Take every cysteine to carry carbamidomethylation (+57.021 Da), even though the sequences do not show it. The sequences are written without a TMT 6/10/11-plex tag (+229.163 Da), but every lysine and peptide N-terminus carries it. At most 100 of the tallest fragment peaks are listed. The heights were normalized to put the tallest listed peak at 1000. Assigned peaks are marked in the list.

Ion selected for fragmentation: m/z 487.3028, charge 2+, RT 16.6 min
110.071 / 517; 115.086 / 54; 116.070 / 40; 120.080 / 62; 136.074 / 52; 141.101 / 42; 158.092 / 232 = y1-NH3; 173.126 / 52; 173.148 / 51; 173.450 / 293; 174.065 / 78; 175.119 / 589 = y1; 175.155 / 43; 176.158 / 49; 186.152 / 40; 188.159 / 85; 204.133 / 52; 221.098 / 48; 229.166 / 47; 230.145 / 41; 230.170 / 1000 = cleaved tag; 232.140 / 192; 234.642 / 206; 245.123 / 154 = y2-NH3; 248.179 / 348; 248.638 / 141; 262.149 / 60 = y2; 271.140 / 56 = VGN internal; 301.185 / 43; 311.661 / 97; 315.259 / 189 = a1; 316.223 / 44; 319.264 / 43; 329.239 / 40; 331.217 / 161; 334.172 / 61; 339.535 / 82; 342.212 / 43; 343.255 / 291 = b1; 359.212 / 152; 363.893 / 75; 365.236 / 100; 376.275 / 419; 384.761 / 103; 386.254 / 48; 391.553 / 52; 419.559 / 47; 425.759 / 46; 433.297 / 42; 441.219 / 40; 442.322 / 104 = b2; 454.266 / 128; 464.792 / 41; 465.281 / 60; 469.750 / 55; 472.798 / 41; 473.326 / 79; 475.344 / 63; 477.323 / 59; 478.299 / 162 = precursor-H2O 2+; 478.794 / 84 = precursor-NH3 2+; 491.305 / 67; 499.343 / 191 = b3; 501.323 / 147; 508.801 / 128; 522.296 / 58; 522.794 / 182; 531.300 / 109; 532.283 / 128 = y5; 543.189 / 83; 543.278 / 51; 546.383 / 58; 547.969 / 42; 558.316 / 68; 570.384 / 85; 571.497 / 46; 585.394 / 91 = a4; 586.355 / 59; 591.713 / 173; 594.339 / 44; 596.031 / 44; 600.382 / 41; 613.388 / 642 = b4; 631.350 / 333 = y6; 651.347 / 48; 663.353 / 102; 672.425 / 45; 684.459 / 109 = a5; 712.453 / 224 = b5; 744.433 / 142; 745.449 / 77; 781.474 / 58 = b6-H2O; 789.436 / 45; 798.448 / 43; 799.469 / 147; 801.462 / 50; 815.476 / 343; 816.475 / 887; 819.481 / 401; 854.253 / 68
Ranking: {"IVGNVSR": 0.95}
Theoretical neutral mass: 972.5919 Da; Intensity explained: 35%; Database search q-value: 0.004; Measured neutral mass: 972.591 Da

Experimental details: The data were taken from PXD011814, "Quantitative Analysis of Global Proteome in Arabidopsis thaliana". Material from Arabidopsis thaliana was analysed. The protease here was trypsin. Spectra were acquired by HCD fragmentation; the instrument was Q Exactive.